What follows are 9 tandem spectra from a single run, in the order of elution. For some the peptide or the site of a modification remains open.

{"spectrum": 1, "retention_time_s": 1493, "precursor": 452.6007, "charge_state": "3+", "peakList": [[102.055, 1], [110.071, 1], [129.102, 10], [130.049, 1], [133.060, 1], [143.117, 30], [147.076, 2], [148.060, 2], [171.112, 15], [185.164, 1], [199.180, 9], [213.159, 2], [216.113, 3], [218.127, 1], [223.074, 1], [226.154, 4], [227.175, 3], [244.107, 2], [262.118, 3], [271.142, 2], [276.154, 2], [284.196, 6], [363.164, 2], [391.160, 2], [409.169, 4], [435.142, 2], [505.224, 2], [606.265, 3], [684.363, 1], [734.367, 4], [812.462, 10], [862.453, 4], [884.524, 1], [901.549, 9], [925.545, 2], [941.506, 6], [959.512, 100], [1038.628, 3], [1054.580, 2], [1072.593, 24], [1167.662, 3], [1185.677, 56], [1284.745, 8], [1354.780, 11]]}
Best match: AVLLPKKTGGDKE 99%
Fragment annotation: E immonium 102.055, y1-H2O 130.049, a2 143.117, y1 148.060, b2 171.112, VL-CO internal 185.164, LL-CO internal 199.180, VL internal 213.159, PK internal 226.154, LL internal 227.175, y5-H2O(2+) 244.107, y2 276.154, b3 284.196, y5 505.224, y6 606.265, y7 734.367, y8 862.453, y9-H2O 941.506, y9 959.512, y10-H2O 1054.580, y10 1072.593, y11-H2O 1167.662, y11 1185.677, y12 1284.745

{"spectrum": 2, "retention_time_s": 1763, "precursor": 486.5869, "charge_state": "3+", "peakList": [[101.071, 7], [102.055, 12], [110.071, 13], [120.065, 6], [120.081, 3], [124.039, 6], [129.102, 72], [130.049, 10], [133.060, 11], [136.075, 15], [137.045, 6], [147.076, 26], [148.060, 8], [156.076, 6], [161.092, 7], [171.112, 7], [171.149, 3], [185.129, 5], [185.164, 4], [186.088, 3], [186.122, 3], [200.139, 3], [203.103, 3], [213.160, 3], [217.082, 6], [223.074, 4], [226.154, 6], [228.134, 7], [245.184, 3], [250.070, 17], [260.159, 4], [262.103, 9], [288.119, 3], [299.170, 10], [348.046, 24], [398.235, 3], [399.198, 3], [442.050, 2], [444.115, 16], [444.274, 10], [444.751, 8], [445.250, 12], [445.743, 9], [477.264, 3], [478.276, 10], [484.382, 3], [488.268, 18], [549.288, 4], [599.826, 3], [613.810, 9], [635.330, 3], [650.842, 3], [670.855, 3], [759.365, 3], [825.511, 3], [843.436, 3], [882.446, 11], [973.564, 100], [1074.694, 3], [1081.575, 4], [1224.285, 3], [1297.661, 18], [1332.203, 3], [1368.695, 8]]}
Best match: KPTPTEEVKSEAAA 80%
Fragment annotation: E immonium 102.055, y2 161.092, b2 226.154, b10(2+) 549.288, b11(2+) 613.810, b8 882.446, b12 1297.661, b13 1368.695

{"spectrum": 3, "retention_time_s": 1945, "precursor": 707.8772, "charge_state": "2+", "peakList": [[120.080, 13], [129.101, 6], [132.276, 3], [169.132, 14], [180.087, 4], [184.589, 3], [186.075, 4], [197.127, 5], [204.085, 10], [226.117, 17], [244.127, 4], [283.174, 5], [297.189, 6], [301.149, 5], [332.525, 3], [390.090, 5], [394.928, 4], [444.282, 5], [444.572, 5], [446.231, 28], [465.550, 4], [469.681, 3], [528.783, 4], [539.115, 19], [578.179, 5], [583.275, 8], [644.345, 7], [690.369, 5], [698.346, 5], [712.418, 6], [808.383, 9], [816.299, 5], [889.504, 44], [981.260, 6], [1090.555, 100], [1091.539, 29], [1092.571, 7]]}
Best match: GAPVPGKPGAPGQGPQ 85%
Fragment annotation: b3 226.117, y2 244.127, PGK internal 283.174, y3 301.149, y6 583.275, y9 808.383, y12 1090.555

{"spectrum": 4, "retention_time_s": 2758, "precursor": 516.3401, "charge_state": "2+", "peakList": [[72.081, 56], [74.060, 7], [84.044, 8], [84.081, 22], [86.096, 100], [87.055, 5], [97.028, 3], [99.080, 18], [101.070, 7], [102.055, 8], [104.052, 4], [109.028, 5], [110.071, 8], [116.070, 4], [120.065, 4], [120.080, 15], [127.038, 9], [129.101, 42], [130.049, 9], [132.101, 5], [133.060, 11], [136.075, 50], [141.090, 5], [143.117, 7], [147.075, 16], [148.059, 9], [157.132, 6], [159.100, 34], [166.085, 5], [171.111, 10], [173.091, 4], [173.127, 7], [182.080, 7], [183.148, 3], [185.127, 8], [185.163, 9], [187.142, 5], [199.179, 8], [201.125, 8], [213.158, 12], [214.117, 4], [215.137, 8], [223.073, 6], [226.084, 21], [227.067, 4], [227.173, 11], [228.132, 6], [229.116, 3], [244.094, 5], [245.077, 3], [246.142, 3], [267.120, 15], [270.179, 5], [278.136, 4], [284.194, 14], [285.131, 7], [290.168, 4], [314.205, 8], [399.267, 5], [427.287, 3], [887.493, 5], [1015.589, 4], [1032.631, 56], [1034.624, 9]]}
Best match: no peptide assigned

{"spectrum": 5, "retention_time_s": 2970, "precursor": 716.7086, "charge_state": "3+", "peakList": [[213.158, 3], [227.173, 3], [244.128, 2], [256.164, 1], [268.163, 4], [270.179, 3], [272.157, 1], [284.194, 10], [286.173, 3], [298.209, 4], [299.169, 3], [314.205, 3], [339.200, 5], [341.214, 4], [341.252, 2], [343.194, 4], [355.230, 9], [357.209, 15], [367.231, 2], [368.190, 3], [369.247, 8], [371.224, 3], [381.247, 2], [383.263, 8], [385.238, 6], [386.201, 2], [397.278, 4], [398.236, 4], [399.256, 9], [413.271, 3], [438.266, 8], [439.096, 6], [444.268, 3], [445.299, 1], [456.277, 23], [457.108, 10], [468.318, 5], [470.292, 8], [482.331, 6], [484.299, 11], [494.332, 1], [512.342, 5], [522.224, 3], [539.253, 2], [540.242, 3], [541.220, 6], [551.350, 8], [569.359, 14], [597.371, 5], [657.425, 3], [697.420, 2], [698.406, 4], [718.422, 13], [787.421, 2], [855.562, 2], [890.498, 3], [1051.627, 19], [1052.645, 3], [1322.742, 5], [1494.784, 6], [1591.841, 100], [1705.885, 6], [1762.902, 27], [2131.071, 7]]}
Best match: GGTGLGNPGDGVDPATGKLPGGRV-(-0.98) 90%
Fragment annotation: LPG internal 268.163, TGL internal 272.157, b5-H2O 368.190, b5 386.201, y5 484.299, b7-H2O 539.253, b7-NH3 540.242, PGDGVD internal 541.220, y17-H2O(2+) 787.421, y11 1051.627, y14 1322.742, y16 1494.784, y17 1591.841, y18 1705.885, y19 1762.902

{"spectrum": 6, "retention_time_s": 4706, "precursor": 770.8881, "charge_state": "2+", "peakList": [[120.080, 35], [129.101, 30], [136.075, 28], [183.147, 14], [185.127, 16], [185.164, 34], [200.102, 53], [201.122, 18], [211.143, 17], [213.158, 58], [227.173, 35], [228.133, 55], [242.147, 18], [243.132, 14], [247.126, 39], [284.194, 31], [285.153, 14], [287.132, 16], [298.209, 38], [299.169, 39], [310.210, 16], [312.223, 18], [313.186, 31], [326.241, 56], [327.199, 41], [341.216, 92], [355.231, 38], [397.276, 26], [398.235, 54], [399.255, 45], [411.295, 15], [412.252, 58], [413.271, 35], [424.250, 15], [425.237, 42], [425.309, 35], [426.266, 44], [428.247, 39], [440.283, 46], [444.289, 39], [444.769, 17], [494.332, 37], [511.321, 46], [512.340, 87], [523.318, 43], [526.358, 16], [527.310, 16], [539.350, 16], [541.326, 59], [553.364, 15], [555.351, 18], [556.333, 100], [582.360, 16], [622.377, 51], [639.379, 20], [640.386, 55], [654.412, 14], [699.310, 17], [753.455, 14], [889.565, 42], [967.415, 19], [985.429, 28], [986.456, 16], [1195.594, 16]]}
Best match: AQSPPMSASQPLVDL 90%
Fragment annotation: b2 200.102, y2 247.126, b3 287.132, y5 556.333, b7 699.310, b10-H2O 967.415, b10 985.429, b12 1195.594

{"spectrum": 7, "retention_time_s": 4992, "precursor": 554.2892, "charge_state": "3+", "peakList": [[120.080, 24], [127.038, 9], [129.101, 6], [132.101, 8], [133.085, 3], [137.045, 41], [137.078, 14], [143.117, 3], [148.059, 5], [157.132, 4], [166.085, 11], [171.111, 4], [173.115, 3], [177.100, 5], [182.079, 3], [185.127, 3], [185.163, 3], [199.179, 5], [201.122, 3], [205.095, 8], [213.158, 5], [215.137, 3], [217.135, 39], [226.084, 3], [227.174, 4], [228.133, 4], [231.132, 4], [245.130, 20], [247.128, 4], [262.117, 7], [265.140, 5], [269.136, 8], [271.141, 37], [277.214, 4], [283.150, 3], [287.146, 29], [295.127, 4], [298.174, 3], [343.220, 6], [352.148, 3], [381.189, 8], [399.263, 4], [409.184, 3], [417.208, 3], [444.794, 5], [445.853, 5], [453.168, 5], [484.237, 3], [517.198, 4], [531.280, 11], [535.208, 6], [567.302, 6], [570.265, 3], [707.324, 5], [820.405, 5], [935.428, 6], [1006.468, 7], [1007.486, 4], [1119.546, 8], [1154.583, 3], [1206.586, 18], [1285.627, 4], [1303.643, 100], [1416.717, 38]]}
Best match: MILPSLADLHRYTM 99%
Fragment annotation: LA-CO internal 157.132, LA internal 185.127, IL-CO internal 199.179, SL internal 201.122, a2 217.135, IL internal 227.174, b2 245.130, LPS internal 298.174, PSLAD internal 484.237, y4 570.265, y5 707.324, y6 820.405, y7 935.428, y8 1006.468, y9 1119.546, y10 1206.586, y11-H2O 1285.627, y11 1303.643, y12 1416.717

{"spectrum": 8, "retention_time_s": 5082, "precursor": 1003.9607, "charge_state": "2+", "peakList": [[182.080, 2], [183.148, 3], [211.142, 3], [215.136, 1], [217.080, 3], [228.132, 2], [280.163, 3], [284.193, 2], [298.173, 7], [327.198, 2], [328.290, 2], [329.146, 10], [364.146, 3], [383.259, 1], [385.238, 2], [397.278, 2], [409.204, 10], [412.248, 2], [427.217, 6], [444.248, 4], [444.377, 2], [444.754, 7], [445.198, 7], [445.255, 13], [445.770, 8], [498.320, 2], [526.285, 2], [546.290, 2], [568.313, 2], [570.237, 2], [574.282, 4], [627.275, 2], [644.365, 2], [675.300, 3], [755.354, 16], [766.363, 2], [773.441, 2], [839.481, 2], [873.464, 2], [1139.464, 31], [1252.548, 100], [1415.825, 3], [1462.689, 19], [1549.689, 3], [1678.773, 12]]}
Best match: RAGGFEENYDLPLSEFY 90%
Fragment annotation: y1 182.080, LP-CO internal 183.148, LP internal 211.142, SE internal 217.080, PLS-H2O internal 280.163, PLS internal 298.173, y2 329.146, SEF internal 364.146, PLSE internal 427.217, b10(2+) 570.237, PLSEF internal 574.282, b12(2+) 675.300, y6 755.354, b14-H2O(2+) 766.363, b10 1139.464, b11 1252.548, b13 1462.689

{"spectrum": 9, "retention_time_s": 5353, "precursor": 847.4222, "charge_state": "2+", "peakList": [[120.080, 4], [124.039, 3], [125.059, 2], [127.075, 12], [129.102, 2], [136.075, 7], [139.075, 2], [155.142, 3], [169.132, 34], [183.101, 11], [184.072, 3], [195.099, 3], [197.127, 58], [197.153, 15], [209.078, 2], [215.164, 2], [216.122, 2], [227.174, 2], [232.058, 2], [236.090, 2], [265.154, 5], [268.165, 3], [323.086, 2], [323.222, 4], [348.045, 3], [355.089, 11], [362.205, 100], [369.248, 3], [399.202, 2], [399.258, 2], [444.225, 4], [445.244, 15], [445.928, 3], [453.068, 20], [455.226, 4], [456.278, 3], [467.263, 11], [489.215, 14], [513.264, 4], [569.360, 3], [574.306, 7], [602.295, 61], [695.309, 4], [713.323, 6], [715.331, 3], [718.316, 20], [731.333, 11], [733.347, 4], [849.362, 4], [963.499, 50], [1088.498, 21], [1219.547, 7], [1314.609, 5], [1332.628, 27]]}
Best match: ASSPGLSMPPYMIPVF 90%
Fragment annotation: F immonium 120.080, Y immonium 136.075, y2 265.154, PGL internal 268.165, y3 362.205, MPPY internal 489.215, b6 513.264, PPYMI internal 602.295, b8-H2O 713.323, b8 731.333, y8 963.499, b11 1088.498, b12 1219.547, b13-H2O 1314.609, b13 1332.628

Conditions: This sample is of Caenorhabditis elegans origin. The study asks how activating the endoplasmic reticulum unfolded protein response in glia signals to peripheral tissues in C. elegans, and which neuropeptides are involved. Endogenous neuropeptides were profiled in day 2 adult worms from different strains, with ten replicates per strain, alongside genetic screens that pointed to FLP-17. Frozen worm pellets homogenized in 90:9:1 methanol/water/acetic acid, sonicated, delipidated with hexane, size-exclusion filtered (>700 Da) and C18 desalted; peptidomics on a Q Exactive. Sample details: material: whole worms (adult hermaphrodites); time: day 2 of adulthood; medium: liquid culture with E. coli OP50; extract: methanol/water/acetic acid peptide extract, delipidated, size-excluded, C18 desalted. The spectra come from peptides that were not subjected to protease digestion. Instrument for these spectra: Q Exactive.